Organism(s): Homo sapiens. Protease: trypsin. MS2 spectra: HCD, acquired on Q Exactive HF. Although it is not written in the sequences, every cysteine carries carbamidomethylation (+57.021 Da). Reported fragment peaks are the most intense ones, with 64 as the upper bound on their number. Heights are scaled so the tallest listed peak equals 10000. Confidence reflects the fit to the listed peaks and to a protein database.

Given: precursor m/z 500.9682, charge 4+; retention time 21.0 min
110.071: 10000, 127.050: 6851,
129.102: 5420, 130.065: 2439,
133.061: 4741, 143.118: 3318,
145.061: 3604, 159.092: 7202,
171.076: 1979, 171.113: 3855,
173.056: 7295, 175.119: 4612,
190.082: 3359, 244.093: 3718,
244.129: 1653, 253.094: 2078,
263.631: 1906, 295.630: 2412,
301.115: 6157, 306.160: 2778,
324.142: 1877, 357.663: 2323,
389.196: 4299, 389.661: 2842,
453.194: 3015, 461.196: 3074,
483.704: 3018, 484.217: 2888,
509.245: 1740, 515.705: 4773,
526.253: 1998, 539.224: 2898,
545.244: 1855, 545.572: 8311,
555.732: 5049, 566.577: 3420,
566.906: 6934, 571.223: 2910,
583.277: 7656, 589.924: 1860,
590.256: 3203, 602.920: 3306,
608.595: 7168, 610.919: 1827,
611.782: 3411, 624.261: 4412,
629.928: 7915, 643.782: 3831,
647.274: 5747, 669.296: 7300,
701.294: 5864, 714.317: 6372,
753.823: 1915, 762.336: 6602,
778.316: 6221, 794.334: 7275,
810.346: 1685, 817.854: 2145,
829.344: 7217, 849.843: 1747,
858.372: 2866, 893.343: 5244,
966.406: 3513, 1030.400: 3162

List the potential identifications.
IGDQWDKQHDMGHM(ox)MR
Probability: 85%
Not ruled out: IGDQWDKQHDMGHMM(ox)R, 15%
The site of the modification is ambiguous.

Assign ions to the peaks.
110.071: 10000 [H immonium], 127.050: 6851 [?],
129.102: 5420 [?], 130.065: 2439 [?],
133.061: 4741 [?], 143.118: 3318 [a2],
145.061: 3604 [internal-GD-28], 159.092: 7202 [W immonium],
171.076: 1979 [?], 171.113: 3855 [b2],
173.056: 7295 [internal-GD], 175.119: 4612 [y1],
190.082: 3359 [?], 244.093: 3718 [internal-DQ],
244.129: 1653 [internal-DK], 253.094: 2078 [internal-HD],
263.631: 1906 [y4-64(2+)], 295.630: 2412 [y4(2+)],
301.115: 6157 [internal-GDQ], 306.160: 2778 [y2],
324.142: 1877 [y5(2+)], 357.663: 2323 [y6-64(2+)],
389.196: 4299 [y3-64], 389.661: 2842 [y6(2+)],
453.194: 3015 [y3], 461.196: 3074 [?],
483.704: 3018 [y8-64(2+)], 484.217: 2888 [?],
509.245: 1740 [internal-DKQH], 515.705: 4773 [y8(2+)],
526.253: 1998 [y4-64], 539.224: 2898 [?],
545.244: 1855 [?], 545.572: 8311 [?],
555.732: 5049 [?], 566.577: 3420 [?],
566.906: 6934 [?], 571.223: 2910 [y9-17(2+)],
583.277: 7656 [y5-64], 589.924: 1860 [?],
590.256: 3203 [y4], 602.920: 3306 [?],
608.595: 7168 [?], 610.919: 1827 [y14(3+)],
611.782: 3411 [y10-64(2+)], 624.261: 4412 [?],
629.928: 7915 [y15(3+)], 643.782: 3831 [y10(2+)],
647.274: 5747 [y5], 669.296: 7300 [y11-64(2+)],
701.294: 5864 [y11(2+)], 714.317: 6372 [y6-64],
753.823: 1915 [?], 762.336: 6602 [y12-64(2+)],
778.316: 6221 [y6], 794.334: 7275 [y12(2+)],
810.346: 1685 [?], 817.854: 2145 [?],
829.344: 7217 [y7-64], 849.843: 1747 [y13-17(2+)],
858.372: 2866 [?], 893.343: 5244 [y7],
966.406: 3513 [y8-64], 1030.400: 3162 [y8]

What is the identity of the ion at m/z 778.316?
The identity of the m/z 778.316 peak is y6: the last 6 residues (MGHMMR), charge 1+.

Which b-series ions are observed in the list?
b2.

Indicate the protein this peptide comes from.
Fibronectin (FN1, P02751), residues 480 to 495.

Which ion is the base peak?
mz=110.071; ion=H immonium; description=the immonium ion of histidine